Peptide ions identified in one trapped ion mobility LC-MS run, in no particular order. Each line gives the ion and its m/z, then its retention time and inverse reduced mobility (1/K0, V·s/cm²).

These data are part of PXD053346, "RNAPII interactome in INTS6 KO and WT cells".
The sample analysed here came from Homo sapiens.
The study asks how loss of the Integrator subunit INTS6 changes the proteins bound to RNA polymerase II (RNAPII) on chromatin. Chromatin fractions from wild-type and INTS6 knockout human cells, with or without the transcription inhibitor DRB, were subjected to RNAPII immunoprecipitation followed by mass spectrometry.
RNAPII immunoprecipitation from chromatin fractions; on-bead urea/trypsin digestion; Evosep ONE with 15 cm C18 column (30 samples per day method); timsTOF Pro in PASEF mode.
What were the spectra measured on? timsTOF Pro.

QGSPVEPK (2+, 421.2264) RT 11.9 min; 1/K0 = 0.760
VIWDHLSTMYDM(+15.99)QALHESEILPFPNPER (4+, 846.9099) RT 38.4 min; 1/K0 = 1.040
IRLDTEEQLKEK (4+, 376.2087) RT 13.6 min; 1/K0 = 0.732
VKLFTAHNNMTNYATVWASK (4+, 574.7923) RT 26.6 min; 1/K0 = 0.865
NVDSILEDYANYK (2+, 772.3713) RT 32.4 min; 1/K0 = 1.023
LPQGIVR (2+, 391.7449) RT 16.0 min; 1/K0 = 0.759
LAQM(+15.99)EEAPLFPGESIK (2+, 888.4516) RT 28.1 min; 1/K0 = 1.075
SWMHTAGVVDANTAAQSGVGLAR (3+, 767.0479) RT 25.0 min; 1/K0 = 0.914
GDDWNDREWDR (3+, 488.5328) RT 17.5 min; 1/K0 = 0.728
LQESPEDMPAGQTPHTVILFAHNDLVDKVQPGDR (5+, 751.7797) RT 29.6 min; 1/K0 = 0.970
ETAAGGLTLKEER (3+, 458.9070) RT 13.6 min; 1/K0 = 0.800
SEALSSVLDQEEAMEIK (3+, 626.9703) RT 31.9 min; 1/K0 = 0.892
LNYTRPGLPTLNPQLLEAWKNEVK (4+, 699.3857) RT 36.7 min; 1/K0 = 0.944
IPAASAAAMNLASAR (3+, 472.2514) RT 24.4 min; 1/K0 = 0.808
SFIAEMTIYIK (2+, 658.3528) RT 38.9 min; 1/K0 = 0.941
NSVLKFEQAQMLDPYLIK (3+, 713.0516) RT 34.8 min; 1/K0 = 0.914
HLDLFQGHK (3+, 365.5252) RT 14.9 min; 1/K0 = 0.691
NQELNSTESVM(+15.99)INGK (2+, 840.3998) RT 15.8 min; 1/K0 = 1.016
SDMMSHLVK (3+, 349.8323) RT 16.6 min; 1/K0 = 0.712
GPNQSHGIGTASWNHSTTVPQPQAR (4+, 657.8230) RT 16.0 min; 1/K0 = 0.884
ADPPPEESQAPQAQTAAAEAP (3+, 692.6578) RT 17.9 min; 1/K0 = 0.852
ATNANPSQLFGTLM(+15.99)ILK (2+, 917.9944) RT 40.6 min; 1/K0 = 1.117
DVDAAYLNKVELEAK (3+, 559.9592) RT 25.9 min; 1/K0 = 0.855
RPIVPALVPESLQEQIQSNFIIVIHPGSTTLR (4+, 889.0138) RT 42.7 min; 1/K0 = 1.102
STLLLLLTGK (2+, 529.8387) RT 40.1 min; 1/K0 = 0.857
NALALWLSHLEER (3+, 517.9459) RT 39.3 min; 1/K0 = 0.823
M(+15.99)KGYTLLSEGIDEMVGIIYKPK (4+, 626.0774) RT 42.4 min; 1/K0 = 0.882
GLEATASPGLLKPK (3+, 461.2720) RT 19.0 min; 1/K0 = 0.819
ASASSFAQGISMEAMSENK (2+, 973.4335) RT 28.8 min; 1/K0 = 1.122
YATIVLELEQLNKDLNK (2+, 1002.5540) RT 41.7 min; 1/K0 = 1.257
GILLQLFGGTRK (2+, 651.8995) RT 33.5 min; 1/K0 = 0.968
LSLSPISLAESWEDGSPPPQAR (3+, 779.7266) RT 41.6 min; 1/K0 = 0.953
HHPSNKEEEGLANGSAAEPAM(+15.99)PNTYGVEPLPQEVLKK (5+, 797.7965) RT 21.6 min; 1/K0 = 0.986
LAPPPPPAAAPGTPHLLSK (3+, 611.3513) RT 23.1 min; 1/K0 = 0.944
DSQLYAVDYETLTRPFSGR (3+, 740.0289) RT 34.6 min; 1/K0 = 0.915
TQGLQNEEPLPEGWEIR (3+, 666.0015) RT 30.9 min; 1/K0 = 0.939
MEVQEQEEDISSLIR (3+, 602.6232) RT 31.2 min; 1/K0 = 0.857
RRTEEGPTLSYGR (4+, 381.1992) RT 10.7 min; 1/K0 = 0.737
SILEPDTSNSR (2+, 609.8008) RT 15.4 min; 1/K0 = 0.880
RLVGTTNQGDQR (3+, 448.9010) RT 6.3 min; 1/K0 = 0.731
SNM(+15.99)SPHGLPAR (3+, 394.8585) RT 8.2 min; 1/K0 = 0.750
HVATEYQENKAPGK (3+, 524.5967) RT 6.5 min; 1/K0 = 0.804
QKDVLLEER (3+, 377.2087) RT 13.2 min; 1/K0 = 0.729
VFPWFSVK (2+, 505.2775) RT 36.8 min; 1/K0 = 0.818
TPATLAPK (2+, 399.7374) RT 9.9 min; 1/K0 = 0.757
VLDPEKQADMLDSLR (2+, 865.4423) RT 27.6 min; 1/K0 = 1.065
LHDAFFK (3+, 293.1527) RT 16.7 min; 1/K0 = 0.670
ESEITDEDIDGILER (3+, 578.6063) RT 31.1 min; 1/K0 = 0.831
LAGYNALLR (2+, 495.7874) RT 24.3 min; 1/K0 = 0.831
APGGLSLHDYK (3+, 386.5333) RT 15.5 min; 1/K0 = 0.720
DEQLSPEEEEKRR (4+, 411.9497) RT 9.1 min; 1/K0 = 0.702
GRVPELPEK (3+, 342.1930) RT 12.9 min; 1/K0 = 0.672
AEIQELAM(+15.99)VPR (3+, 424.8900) RT 23.9 min; 1/K0 = 0.707
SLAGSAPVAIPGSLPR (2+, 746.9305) RT 28.8 min; 1/K0 = 0.998
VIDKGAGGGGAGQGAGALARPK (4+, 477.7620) RT 9.9 min; 1/K0 = 0.836
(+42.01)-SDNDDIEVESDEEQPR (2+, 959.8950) RT 18.8 min; 1/K0 = 1.083
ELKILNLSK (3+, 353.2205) RT 18.7 min; 1/K0 = 0.724
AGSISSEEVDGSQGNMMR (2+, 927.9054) RT 17.1 min; 1/K0 = 1.054
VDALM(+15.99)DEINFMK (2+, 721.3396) RT 31.7 min; 1/K0 = 0.965
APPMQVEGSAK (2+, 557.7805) RT 11.6 min; 1/K0 = 0.839
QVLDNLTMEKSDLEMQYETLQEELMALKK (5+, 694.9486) RT 42.5 min; 1/K0 = 0.940
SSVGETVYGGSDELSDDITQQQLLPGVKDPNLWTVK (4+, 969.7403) RT 38.0 min; 1/K0 = 1.055
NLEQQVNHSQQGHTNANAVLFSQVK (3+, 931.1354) RT 20.4 min; 1/K0 = 1.019
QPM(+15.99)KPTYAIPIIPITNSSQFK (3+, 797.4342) RT 32.9 min; 1/K0 = 0.924
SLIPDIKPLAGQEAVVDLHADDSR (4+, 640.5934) RT 32.1 min; 1/K0 = 0.947
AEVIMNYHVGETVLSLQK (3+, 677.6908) RT 30.5 min; 1/K0 = 0.918